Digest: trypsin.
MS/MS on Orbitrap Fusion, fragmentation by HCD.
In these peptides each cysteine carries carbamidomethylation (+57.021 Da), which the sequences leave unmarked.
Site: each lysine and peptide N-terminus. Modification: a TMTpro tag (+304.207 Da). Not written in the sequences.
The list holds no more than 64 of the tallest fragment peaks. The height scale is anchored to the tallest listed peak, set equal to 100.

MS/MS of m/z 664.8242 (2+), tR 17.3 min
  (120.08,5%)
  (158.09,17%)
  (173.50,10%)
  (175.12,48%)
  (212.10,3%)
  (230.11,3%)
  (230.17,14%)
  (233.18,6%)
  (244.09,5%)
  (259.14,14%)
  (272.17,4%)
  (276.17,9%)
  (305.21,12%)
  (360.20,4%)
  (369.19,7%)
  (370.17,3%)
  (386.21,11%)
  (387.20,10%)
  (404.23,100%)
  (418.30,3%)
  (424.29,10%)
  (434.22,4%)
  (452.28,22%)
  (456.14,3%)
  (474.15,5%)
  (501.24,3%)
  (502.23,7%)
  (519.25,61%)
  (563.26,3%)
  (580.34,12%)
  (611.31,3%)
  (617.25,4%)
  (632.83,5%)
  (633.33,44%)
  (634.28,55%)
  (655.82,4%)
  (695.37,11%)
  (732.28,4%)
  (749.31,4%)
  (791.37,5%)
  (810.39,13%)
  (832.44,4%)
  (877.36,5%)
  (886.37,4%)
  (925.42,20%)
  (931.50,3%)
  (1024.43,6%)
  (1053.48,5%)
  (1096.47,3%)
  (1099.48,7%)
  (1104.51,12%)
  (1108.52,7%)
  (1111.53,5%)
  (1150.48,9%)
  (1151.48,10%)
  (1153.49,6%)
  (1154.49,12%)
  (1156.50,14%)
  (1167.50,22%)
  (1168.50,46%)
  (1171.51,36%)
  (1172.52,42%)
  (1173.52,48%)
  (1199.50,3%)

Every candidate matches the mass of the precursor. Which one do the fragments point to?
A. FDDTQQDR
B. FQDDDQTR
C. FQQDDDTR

B

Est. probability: 99%
What each peak is:
404.23,y3
519.25,y4
634.28,y5
175.12,y1
452.28,b1
925.42,b5
158.09,y1-NH3
259.14,y2-NH3
810.39,b4
580.34,b2
305.21,cleaved tag
695.37,b3
386.21,y3-H2O
387.20,y3-NH3
424.29,a1
276.17,y2
502.23,y4-NH3
877.36,y7
474.15,int. QDDD
244.09,int. QD
120.08,imm. F
1053.48,b6
749.31,y6
655.82,parent-H2O++
617.25,y5-NH3
732.28,y6-NH3
212.10,int. QT-H2O
501.24,y4-H2O
230.11,int. QT